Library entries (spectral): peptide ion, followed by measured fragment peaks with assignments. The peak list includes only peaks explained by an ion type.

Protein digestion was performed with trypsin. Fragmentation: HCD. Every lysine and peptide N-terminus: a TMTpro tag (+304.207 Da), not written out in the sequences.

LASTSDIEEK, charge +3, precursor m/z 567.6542
305.212 327 intact tag
418.296 167 b1
451.317 999 y1
489.333 202 b2
558.354 123 b3-H2O
562.349 115 y2-H2O
576.364 147 b3
580.359 481 y2
691.391 119 y3-H2O
709.401 366 y3
879.469 807 b6
Assignment confidence: near certain